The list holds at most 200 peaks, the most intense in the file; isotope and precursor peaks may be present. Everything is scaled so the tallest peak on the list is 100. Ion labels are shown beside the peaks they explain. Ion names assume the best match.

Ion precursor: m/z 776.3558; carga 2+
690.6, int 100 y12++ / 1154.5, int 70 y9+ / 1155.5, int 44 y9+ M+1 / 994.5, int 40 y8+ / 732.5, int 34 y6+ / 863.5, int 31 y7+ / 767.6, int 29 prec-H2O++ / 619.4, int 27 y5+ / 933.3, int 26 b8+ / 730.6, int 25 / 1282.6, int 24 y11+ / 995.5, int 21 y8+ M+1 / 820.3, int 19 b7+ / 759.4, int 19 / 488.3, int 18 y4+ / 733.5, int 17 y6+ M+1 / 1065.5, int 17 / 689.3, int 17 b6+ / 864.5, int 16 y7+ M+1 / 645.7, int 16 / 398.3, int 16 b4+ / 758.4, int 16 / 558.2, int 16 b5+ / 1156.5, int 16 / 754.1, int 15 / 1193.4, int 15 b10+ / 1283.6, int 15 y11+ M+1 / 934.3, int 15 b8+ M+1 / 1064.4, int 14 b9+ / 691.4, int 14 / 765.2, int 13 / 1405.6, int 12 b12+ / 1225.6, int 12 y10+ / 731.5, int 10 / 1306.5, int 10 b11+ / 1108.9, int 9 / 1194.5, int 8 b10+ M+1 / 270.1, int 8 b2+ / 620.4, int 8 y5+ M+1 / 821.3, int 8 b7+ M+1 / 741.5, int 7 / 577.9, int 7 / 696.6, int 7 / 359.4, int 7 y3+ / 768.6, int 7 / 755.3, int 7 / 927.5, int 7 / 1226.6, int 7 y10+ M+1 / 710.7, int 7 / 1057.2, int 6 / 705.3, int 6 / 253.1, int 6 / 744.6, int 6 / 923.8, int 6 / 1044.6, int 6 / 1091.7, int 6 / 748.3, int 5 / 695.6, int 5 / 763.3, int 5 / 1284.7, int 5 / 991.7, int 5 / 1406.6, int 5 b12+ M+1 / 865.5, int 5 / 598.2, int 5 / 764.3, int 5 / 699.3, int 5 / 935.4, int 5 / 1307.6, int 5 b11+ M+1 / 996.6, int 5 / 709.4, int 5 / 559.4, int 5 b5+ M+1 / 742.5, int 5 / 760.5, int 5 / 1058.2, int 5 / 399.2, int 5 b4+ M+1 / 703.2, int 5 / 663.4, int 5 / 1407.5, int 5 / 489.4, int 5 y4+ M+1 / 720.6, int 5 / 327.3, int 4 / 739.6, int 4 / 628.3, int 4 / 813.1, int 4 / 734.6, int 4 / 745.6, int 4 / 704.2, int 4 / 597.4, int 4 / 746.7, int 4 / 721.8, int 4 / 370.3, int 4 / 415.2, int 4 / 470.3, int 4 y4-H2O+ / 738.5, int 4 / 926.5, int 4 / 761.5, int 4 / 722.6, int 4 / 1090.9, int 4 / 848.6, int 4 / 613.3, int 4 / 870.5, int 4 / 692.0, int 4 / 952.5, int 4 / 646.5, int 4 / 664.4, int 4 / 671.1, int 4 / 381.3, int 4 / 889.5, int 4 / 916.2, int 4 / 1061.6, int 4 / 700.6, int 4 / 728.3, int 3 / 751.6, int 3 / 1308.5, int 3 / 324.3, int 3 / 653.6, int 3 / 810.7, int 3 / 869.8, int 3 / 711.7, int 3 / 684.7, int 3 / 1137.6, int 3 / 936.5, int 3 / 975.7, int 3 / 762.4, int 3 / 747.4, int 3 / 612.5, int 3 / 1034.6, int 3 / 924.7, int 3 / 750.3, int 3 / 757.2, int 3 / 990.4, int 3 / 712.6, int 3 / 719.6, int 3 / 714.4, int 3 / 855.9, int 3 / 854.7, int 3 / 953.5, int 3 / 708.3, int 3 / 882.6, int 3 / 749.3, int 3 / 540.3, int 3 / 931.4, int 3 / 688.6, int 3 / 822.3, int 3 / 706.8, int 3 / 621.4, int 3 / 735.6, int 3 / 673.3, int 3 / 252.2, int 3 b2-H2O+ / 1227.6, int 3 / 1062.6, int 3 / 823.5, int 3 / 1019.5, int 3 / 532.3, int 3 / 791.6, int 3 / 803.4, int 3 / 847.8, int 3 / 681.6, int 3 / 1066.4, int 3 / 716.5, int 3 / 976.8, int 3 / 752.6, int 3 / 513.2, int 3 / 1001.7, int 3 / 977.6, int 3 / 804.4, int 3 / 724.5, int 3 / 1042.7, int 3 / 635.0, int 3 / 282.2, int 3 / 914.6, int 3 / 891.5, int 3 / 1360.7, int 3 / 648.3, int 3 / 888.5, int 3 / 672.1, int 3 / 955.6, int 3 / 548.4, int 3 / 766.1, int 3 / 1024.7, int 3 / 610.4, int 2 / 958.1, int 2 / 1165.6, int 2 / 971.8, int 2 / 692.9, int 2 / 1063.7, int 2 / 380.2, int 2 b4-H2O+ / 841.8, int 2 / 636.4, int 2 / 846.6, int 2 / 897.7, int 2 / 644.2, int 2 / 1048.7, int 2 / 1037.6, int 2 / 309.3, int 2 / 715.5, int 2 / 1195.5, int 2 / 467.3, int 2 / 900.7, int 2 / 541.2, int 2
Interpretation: (cam)-DPGAC(cam)MMLMELVK, 90%
Calculated mass: 1550.6965 Da
Intensity explained: 51%
Backbone bonds with an ion: 12 of 12
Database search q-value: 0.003
Measured neutral mass: 1550.697 Da
Order taken from the database: none

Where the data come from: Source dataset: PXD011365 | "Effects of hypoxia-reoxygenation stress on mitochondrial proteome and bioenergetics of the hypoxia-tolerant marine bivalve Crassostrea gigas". The sample is from Magallana gigas. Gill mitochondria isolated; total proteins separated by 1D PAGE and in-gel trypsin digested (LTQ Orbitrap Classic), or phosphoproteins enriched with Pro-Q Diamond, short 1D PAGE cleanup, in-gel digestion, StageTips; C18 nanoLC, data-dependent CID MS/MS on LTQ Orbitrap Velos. Experimental condition: material: gill mitochondria; extract: phosphoprotein-enriched mitochondrial proteins. Enzyme used for proteolysis: trypsin. For these spectra the fragmentation method was CID. Fragment masses are of low resolution, good to about 0.5 m/z.